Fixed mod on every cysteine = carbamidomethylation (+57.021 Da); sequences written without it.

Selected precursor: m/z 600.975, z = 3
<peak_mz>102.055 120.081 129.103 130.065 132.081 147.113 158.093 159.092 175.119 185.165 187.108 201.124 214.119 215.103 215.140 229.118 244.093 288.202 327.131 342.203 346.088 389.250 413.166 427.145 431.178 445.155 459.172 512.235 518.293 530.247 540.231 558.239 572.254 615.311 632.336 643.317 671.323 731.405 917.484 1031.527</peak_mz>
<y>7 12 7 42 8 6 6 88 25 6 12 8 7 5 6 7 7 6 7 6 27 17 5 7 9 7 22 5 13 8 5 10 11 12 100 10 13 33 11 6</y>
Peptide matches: {"VN[Deamidated]DDIIVNWVNETLR": 0.99}
Modified residues: deamidation on N2
Chemical formula: C79H125N21O27
Source protein: Plastin-2 (LCP1, P13796)
Taxon: Homo sapiens
Measured neutral mass: 1799.903 Da
Residues the ladder does not order: V1-N2
Fragment ions:
- 175.119: y1
- 288.202: y2
- 389.250: y3
- 518.293: y4
- 632.336: y5
- 731.405: y6
- 917.484: y7
- 1031.527: y8
- 215.103: b2
- 445.155: b4
- 558.239: b5
- 671.323: b6
- 158.093: y1-NH3
- 615.311: y5-NH3
- 427.145: b4-H2O
- 540.231: b5-H2O
- 187.108: a2
- 530.247: a5
- 201.124: internal-DI-CO
- 214.119: internal-VN
- 215.140: internal-TL
- 229.118: internal-DI
- 244.093: internal-NE
- 342.203: internal-DII
- 346.088: internal-N[Deamidated]DD
- 459.172: internal-N[Deamidated]DDI
- 102.055: imm. E
- 159.092: imm. W

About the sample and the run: Sample origin: Homo sapiens. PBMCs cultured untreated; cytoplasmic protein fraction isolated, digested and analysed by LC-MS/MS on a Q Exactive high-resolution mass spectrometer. Recorded for this sample: material: peripheral blood mononuclear cells; treatment: untreated control; extract: cytoplasmic proteins; method: LC-MS/MS, Q Exactive. Proteins were proteolysed with trypsin. Note that fragmentation was by HCD.